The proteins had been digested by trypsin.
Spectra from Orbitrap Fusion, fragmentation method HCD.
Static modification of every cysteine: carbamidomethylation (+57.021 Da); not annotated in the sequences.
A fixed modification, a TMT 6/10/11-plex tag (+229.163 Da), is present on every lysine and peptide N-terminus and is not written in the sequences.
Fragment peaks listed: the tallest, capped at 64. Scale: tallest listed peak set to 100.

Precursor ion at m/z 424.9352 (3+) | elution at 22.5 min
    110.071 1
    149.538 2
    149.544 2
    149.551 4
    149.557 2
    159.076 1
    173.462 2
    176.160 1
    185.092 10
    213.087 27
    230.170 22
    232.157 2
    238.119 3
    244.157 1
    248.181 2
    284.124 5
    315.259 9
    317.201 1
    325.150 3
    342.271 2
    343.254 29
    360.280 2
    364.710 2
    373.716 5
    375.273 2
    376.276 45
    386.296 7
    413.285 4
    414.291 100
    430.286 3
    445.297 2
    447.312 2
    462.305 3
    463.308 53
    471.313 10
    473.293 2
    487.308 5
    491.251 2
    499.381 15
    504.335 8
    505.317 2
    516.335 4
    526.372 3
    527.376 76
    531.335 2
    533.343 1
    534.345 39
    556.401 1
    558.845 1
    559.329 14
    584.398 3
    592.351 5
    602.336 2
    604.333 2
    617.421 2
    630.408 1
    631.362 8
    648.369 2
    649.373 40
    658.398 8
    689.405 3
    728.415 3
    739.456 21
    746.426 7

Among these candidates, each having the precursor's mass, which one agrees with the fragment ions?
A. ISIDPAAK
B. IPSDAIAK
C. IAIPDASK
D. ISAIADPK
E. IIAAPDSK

Option C: IAIPDASK. b and y ions matched: 5 for A, 3 for B, 11 for C, 3 for D and 7 for E.

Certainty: 0.99
Assignments:
414.291 b2
527.376 b3
463.308 y2
376.276 y1
649.373 y4
534.345 y3
343.254 b1
213.087 int. PD
230.170 whole tag
739.456 b5
499.381 a3
185.092 int. PD-28
315.259 a1
631.362 y4-18
386.296 a2
746.426 y5
373.716 y5^2
284.124 int. PDA
516.335 y3-18
728.415 y5-18
445.297 y2-18
364.710 y5-18^2
232.157 y2^2
159.076 int. AS